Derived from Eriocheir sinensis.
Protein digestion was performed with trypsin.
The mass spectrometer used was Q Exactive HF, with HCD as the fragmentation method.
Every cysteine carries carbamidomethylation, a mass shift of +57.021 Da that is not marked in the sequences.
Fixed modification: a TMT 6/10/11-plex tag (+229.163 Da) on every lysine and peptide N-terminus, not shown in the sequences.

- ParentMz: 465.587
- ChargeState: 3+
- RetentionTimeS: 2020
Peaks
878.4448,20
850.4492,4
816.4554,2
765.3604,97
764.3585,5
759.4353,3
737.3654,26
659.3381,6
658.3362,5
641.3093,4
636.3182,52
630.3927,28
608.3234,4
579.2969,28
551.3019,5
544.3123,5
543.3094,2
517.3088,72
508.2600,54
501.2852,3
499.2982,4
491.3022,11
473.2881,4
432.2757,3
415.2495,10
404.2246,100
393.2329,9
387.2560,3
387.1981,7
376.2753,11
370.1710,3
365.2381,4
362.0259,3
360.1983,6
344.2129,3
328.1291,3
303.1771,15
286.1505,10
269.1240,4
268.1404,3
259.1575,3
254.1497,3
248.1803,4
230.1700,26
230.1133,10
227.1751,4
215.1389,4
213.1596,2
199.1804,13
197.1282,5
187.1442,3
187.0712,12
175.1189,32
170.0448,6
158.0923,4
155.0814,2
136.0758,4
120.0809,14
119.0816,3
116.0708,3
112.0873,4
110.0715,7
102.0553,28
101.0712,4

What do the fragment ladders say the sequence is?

The 3+ precursor ion, m/z 465.587, has neutral mass 1393.739 Da.

Beginning at water plus a proton (19.018), read the y ions from the C-terminus:
y1 175.1189: +156.1011 = R
y2 303.1771: +128.0582 = Q
y3 404.2246: +101.0475 = T
y4 517.3088: +113.0842 = L/I
y5 630.3927: +113.0839 = L/I
y6 759.4353: +129.0426 = E
y7 816.4554: +57.0201 = G
Interval from the last y ion to the full peptide (MH+): 578.29 = possibly W + Y, after taking off the terminal +229.16 (order not shown)

The b series is read from the N-terminus and starts from a proton (1.007):
b1 393.2329: +392.2256 = Y with the terminal +229.16
b2 508.2600: +115.0271 = D
b3 579.2969: +71.0369 = A
b4 636.3182: +57.0213 = G
b5 765.3604: +129.0422 = E
b6 878.4448: +113.0844 = L/I

Answer: the peptide is YDAGELITQR, with calculated mass 1393.740 Da. The masses do not tell L from I, so that choice is not read from the ladders.

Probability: 0.99
Annotated peaks: 101.0712: immonium Q | 102.0553: immonium E | 112.0873: immonium R-NH3 | 136.0758: immonium Y | 158.0923: y1-NH3 | 175.1189: y1 | 187.0712: int DA | 187.1442: int IT-CO | 197.1282: int IT-H2O | 199.1804: int LI-CO | 215.1389: int IT | 227.1751: int LI | 230.1133: int TQ | 230.1700: intact tag | 259.1575: y4++ | 286.1505: y2-NH3 | 303.1771: y2 | 365.2381: a1 | 387.1981: y3-NH3 | 393.2329: b1 | 404.2246: y3 | 499.2982: y4-H2O | 508.2600: b2 | 517.3088: y4 | 551.3019: a3 | 579.2969: b3 | 608.3234: a4 | 630.3927: y5 | 636.3182: b4 | 737.3654: a5 | 759.4353: y6 | 765.3604: b5 | 816.4554: y7 | 850.4492: a6 | 878.4448: b6